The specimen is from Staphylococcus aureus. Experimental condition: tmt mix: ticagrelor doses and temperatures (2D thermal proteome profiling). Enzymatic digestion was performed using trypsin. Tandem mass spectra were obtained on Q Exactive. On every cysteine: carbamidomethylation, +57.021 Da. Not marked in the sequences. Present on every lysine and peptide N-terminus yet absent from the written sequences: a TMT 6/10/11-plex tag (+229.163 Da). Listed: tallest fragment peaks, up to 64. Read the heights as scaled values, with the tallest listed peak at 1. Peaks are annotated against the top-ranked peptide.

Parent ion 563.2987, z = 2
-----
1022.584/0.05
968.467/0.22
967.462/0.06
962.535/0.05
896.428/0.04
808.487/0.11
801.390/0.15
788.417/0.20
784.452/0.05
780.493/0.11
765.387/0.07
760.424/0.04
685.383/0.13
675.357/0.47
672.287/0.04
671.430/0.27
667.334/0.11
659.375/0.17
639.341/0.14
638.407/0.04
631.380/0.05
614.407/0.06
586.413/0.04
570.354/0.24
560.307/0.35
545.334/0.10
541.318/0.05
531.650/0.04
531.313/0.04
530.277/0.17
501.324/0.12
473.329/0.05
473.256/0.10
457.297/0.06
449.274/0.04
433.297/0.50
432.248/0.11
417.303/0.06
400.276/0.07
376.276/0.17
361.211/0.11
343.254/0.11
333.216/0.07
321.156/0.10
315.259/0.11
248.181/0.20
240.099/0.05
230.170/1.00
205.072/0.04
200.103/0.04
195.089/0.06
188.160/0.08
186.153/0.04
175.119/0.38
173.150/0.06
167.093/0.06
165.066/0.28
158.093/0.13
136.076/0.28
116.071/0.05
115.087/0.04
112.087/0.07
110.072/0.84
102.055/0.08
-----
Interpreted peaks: y1 +R = 175.119 | y6 = 765.387 | b1 +M = 361.211 | b2 +A = 432.248 | b3 +Q = 560.307 | b4 +V = 659.375 | b5 +E = 788.417 | y1-NH3 = 158.093 | y2-NH3 = 321.156 | a1 = 333.216 | a4 = 631.380 | a5 = 760.424 | imm(E) = 102.055 | imm(R-NH3) = 112.087 | imm(Y) = 136.076 | whole tag = 230.170
Peptide: MAQVEYR, probability 0.99
Precursor error: -2.0 ppm
Share of listed intensity explained: 35%
Backbone bonds with an ion: 6 of 6
From protein: Small ribosomal subunit protein uS9 (rpsI, P66645)
Residues: 1-7
Observed mass: 1124.583 Da